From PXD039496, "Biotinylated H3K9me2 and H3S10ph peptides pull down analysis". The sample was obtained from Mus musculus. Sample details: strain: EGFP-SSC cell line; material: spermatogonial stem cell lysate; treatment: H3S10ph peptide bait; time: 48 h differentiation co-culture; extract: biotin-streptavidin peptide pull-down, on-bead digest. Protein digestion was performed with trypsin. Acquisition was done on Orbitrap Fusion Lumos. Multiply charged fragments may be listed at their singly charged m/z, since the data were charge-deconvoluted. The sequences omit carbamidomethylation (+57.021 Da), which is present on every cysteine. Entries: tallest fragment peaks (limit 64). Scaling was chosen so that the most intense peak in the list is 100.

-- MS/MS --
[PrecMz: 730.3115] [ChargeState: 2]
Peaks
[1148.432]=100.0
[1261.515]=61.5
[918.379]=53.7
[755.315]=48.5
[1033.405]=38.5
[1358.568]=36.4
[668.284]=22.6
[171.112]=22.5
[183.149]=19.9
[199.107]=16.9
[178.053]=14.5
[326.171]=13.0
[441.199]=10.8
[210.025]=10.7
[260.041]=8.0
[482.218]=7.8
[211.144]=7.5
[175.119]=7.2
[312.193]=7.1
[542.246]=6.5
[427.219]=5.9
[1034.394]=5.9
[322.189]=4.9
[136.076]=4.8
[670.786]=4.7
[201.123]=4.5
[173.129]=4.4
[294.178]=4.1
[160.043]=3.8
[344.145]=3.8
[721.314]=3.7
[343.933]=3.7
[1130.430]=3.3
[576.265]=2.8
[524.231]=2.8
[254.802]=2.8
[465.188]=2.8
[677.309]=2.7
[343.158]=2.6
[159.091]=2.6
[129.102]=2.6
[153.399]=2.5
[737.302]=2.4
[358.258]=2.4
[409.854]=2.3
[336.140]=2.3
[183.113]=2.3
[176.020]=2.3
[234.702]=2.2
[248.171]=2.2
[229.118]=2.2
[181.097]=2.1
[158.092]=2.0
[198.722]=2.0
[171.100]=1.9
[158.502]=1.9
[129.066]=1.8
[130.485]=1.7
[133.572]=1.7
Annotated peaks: 175.12 y1; 322.19 y2; 482.22 y3; 668.28 y5; 755.32 y6; 918.38 y7; 1033.41 y8; 1148.43 y9; 1261.52 y10; 1358.57 y11; 199.11 b2; 312.19 b3; 427.22 b4; 542.25 b5; 158.09 y1-NH3; 465.19 y3-NH3; 737.30 y6-H2O; 1130.43 y9-H2O; 670.79 y11-H2O++; 181.10 b2-H2O; 294.18 b3-H2O; 524.23 b5-H2O; 171.11 a2; 721.31 precursor-H2O++; 183.15 internal-PL-CO; 201.12 internal-LD-CO; 211.14 internal-PL; 229.12 internal-LD; 326.17 internal-PLD; 344.15 internal-LDD; 441.20 internal-PLDD; 136.08 immonium Y
Shortlist:
- TPLDDYSGECFR - 0.99
Precursor error: -0.1 ppm | Matched intensity: 85% | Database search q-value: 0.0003